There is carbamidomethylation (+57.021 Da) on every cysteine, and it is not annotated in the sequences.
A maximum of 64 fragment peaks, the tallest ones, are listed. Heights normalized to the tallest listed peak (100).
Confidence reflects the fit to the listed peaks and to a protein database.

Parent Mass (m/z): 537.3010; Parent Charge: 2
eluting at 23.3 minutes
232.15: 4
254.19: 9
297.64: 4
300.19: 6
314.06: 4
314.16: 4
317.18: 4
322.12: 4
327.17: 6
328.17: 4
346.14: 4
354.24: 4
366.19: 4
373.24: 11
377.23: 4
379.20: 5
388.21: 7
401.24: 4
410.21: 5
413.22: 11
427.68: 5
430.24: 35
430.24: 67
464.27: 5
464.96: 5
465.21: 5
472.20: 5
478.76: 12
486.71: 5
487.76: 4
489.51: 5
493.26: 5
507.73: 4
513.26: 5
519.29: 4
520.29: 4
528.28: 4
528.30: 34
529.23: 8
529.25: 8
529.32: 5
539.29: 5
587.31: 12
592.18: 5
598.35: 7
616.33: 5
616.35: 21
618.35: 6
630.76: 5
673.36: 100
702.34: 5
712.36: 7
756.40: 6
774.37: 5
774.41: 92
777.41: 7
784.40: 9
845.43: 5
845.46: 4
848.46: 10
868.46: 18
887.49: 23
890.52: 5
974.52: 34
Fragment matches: 430.24 is y4; 616.35 is y6 +SV; 673.36 is y7 +G; 774.41 is y8 +T; 887.49 is y9 +L; 974.52 is y10 +S; 300.19 is b3 +VSL; 401.24 is b4 +T; 413.22 is y4-NH3; 756.40 is y8-H2O; 379.20 is y8-NH3++; 478.76 is y10-H2O++; 528.30 is parent-H2O++
Suggested sequence: VSLTGSVPTGR, confident
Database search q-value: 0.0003

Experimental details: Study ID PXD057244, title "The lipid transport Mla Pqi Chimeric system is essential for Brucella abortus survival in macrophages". organism=Brucella abortus. Cells lysed with DDM buffer and sonicated; avidin blocking; MpcA-StrepTag affinity purification on MagStrep XT beads; FASP tryptic digestion; LC-MS/MS on a timsTOF Pro. Sample details: material: cell lysate; extract: Strep-tag affinity pull-down of MpcA (MagStrep XT beads). Proteins were proteolysed with trypsin. For these measurements the instrument was timsTOF Pro.